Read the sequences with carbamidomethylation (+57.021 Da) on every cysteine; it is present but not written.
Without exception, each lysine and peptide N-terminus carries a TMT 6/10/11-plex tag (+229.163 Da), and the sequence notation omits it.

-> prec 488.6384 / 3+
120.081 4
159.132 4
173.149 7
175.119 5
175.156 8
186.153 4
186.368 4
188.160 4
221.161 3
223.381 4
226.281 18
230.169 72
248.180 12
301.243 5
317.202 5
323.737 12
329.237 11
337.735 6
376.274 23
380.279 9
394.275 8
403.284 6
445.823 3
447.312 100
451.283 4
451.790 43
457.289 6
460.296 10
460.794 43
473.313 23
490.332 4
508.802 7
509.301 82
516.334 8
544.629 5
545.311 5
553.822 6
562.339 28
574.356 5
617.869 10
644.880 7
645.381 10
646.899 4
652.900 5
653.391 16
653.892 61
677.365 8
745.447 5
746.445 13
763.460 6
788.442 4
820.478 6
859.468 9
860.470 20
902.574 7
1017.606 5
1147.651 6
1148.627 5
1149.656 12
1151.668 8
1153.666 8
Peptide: SKIDN[Deamidated]AK, 99%
Molecular formula: C56[13C]12H117N12[15N]3O19
Monoisotopic mass: 1462.8964 Da
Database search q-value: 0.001
Protein match: Cytoplasmic dynein 1 heavy chain 1 (DYNC1H1, Q14204)
Position in protein: 1828-1834
Order not shown by the fragments: none
Peak labels:
  447.312 y2
  509.301 b5^2
  230.169 cleaved tag
  451.790 b4^2
  562.339 y3
  376.274 y1
  394.275 b3^2
  677.365 y4
  902.574 b4
  337.735 b2^2
  545.311 y3-NH3
  574.356 y6^2
  1017.606 b5
  317.202 b1

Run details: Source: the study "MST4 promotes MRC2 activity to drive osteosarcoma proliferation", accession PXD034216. Species: Homo sapiens. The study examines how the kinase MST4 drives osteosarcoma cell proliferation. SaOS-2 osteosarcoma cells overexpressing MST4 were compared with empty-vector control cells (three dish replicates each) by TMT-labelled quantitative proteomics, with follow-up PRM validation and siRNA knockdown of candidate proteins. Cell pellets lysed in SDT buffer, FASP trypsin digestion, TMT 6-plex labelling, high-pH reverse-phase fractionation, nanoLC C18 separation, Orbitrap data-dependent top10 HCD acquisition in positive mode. Sample conditions: strain: SaOS-2; material: osteosarcoma cells; tmt mix: MST4 overexpression and empty vector control, three replicates each. The protease used was trypsin. Measured on Orbitrap Fusion (HCD).